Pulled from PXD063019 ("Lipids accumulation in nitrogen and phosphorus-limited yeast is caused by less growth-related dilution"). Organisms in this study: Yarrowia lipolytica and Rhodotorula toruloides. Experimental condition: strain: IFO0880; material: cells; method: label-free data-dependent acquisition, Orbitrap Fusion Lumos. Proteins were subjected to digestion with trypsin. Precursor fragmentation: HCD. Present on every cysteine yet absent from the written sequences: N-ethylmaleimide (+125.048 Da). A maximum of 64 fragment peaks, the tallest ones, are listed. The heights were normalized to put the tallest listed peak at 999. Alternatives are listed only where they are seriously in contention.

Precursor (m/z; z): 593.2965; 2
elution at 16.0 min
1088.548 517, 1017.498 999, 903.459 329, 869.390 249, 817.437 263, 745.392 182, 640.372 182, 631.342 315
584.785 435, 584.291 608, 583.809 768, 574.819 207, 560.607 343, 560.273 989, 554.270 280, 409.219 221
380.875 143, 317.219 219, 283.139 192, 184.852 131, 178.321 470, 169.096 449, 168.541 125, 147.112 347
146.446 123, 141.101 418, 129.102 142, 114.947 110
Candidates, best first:
  PANGTNGAADAVK [0.99]
Modified residues: none; Chemical formula: C48H80N16O19; Calculated monoisotopic mass: 1184.5786 Da; Cleavages seen: 7 of 12; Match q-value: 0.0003; Neutral mass: 1184.578 Da; Order not shown by the fragments: G4-T5, G7-D10, A11-V12
Peak assignments:
| m/z | ion |
|---|---|
| 129.102 | y(1)-H2O |
| 141.101 | a(2) |
| 147.112 | y(1) |
| 169.096 | b(2) |
| 283.139 | b(3) |
| 317.219 | y(3) |
| 584.291 | parent-H2O^2 |
| 584.785 | parent-NH3^2 |
| 631.342 | y(7) |
| 745.392 | y(8) |
| 869.390 | b(10) |
| 903.459 | y(10) |
| 1017.498 | y(11) |
| 1088.548 | y(12) |